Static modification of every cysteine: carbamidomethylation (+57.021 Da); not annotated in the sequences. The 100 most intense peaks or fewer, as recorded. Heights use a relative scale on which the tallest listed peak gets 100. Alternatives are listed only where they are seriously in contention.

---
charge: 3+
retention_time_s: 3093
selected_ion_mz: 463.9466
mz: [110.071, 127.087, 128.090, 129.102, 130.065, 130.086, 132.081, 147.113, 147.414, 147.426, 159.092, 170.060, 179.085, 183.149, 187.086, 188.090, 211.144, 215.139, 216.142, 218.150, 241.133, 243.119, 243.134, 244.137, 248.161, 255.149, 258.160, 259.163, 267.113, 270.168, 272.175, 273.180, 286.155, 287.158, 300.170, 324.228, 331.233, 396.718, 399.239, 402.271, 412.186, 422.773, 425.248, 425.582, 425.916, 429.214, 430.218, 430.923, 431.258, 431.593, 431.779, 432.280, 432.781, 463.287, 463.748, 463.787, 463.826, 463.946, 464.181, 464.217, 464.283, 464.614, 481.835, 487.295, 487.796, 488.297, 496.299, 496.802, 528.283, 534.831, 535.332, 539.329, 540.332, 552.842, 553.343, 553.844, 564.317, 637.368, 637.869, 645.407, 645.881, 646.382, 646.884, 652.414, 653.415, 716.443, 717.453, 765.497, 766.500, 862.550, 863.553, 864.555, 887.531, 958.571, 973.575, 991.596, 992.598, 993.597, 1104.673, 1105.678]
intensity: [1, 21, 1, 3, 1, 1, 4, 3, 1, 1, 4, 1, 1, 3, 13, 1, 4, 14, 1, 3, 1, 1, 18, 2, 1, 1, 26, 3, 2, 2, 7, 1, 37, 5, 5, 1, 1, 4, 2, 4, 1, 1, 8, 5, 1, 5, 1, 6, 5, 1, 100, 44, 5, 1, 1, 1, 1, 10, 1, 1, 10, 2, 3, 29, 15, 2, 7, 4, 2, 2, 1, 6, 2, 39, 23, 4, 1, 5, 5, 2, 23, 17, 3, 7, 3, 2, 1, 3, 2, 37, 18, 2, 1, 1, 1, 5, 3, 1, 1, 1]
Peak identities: imm. H at 110.07 | y1-H2O+ at 129.10 | y1-NH3+ at 130.09 | y1+ at 147.11 | imm. W at 159.09 | internal PL-CO at 183.15 | internal PL at 211.14 | internal LE-CO at 215.14 | internal LE-CO isotope at 216.14 | y2+ at 218.15 | internal LE at 243.13 | internal LE isotope at 244.14 | a2+ at 258.16 | a2+ isotope at 259.16 | y5++ at 270.17 | internal WL-CO at 272.18 | internal WL-CO isotope at 273.18 | b2+ at 286.16 | b2+ isotope at 287.16 | internal WL at 300.17 | internal PLL at 324.23 | y3+ at 331.23 | b3+ at 399.24 | y4+ at 402.27 | internal WLE at 429.21 | internal WLE isotope at 430.22 | y11+++ at 430.92 | y11+++ isotope at 431.26 | y11+++ 2nd isotope at 431.59 | y8++ at 431.78 | y8++ isotope at 432.28 | y8++ 2nd isotope at 432.78 | precursor+++ at 463.95 | precursor+++ isotope at 464.28 | precursor+++ 2nd isotope at 464.61 | y9-H2O++ at 487.30 | y9-H2O++ isotope at 487.80 | y9-H2O++ 2nd isotope at 488.30 | y9++ at 496.30 | y9++ isotope at 496.80 | b4+ at 528.28 | y5+ at 539.33 | y5+ isotope at 540.33 | y10++ at 552.84 | y10++ isotope at 553.34 | y10++ 2nd isotope at 553.84 | y11-NH3++ at 637.37 | y11-NH3++ isotope at 637.87 | internal PLLHAI at 645.41 | y11++ at 645.88 | y11++ isotope at 646.38 | y11++ 2nd isotope at 646.88 | y6+ at 652.41 | y6+ isotope at 653.42 | y7+ at 765.50 | y7+ isotope at 766.50 | y8+ at 862.55 | y8+ isotope at 863.55 | y8+ 2nd isotope at 864.56 | y9-H2O+ at 973.58 | y9+ at 991.60 | y9+ isotope at 992.60 | y9+ 2nd isotope at 993.60 | y10+ at 1104.67 | y10+ isotope at 1105.68
Hits:
1) VWLEPLLHAIAK (0.99)
Formula: C68H108N16O15; Theoretical neutral mass: 1388.8180 Da; Residues the ladder does not order: none

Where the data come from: Conditions of this sample: run type: standard. Method used for fragmentation: HCD. These are synthetic peptides, not a digest.